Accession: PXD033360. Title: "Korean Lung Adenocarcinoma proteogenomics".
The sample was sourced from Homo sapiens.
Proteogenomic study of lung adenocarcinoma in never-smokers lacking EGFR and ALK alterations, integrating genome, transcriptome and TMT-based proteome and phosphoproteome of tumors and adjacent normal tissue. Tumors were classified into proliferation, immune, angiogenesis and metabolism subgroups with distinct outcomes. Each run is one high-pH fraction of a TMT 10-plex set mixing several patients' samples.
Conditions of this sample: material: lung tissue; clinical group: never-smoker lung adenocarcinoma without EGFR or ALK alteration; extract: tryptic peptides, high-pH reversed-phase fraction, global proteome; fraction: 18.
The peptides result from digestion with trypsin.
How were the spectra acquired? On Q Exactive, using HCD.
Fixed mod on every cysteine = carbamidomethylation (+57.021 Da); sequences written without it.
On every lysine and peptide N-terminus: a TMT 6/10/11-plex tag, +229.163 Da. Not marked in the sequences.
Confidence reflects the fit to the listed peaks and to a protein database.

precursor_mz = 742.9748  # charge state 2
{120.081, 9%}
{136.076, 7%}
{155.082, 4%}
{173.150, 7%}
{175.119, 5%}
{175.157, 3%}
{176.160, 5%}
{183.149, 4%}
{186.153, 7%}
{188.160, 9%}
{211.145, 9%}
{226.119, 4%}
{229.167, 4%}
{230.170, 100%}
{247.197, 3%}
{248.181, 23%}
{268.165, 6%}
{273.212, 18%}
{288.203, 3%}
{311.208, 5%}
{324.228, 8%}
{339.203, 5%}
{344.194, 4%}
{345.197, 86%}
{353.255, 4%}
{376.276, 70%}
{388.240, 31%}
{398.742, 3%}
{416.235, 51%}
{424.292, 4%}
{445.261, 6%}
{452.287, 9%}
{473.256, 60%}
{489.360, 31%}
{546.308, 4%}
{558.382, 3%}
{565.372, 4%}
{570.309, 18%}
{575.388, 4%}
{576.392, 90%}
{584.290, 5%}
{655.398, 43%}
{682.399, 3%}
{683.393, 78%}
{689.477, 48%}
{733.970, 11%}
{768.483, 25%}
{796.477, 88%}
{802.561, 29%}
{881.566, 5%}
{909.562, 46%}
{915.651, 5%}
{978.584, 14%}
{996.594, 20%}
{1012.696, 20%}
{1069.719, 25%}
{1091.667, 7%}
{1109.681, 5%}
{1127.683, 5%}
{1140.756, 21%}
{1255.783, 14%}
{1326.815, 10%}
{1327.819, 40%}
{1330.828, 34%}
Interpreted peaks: 376.28 -> y1 | 489.36 -> y2 | 576.39 -> y3 | 689.48 -> y4 | 802.56 -> y5 | 915.65 -> y6 | 1012.70 -> y7 | 1069.72 -> y8 | 1140.76 -> y9 | 345.20 -> b1 | 416.24 -> b2 | 473.26 -> b3 | 570.31 -> b4 | 683.39 -> b5 | 796.48 -> b6 | 909.56 -> b7 | 996.59 -> b8 | 1109.68 -> b9 | 558.38 -> y3-H2O | 978.58 -> b8-H2O | 1091.67 -> b9-H2O | 388.24 -> a2 | 445.26 -> a3 | 655.40 -> a5 | 768.48 -> a6 | 881.57 -> a7 | 733.97 -> precursor-H2O++ | 155.08 -> int. GP | 183.15 -> int. PL-CO | 211.15 -> int. PL | 226.12 -> int. AGP | 268.17 -> int. GPL | 324.23 -> int. PLL | 339.20 -> int. AGPL | 230.17 -> intact tag
Match: DAGPLLISLK, 99%
Mods: only the fixed ones; Formula: C63[13C]8H123N13[15N]2O18; Monoisotopic mass: 1483.9380 Da; Error: -2.0 ppm; Share of listed intensity explained: 81%; Bonds covered: 9 of 9; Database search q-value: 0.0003; Precursor neutral mass: 1483.935 Da; Order not shown by the fragments: none